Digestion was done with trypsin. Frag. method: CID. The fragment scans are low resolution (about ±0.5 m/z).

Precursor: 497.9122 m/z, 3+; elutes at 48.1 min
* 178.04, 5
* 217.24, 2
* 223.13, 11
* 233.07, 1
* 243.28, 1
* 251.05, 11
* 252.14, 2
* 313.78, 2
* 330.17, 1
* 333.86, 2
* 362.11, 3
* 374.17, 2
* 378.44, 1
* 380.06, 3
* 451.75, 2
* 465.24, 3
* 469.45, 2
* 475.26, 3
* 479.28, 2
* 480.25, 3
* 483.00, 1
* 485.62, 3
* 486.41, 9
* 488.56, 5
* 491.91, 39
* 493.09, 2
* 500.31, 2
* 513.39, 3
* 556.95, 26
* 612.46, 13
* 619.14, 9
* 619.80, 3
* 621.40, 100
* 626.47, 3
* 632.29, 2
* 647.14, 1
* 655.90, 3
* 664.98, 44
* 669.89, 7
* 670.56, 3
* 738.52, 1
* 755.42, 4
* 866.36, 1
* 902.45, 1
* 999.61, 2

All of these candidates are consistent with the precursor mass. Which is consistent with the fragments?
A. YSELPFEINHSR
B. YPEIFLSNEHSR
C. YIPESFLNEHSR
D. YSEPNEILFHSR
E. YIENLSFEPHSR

Choice A, YSELPFEINHSR. How many b and y ions does each candidate match? 16 for A, 1 for B, 6 for C, 6 for D and 2 for E.

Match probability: 99%
Peak identities: y10++ (621.40), y11++ (664.98), prec-H2O+++ (491.91), y9++ (556.95), y10-H2O++ (612.46), b2+ (251.05), a2+ (223.13), y6+ (755.42), y5+ (626.47), b3-H2O+ (362.11), y4+ (513.39), b3+ (380.06), b4-H2O+ (475.26), y11-H2O++ (655.90), a4+ (465.24), y7++ (451.75), y7+ (902.45)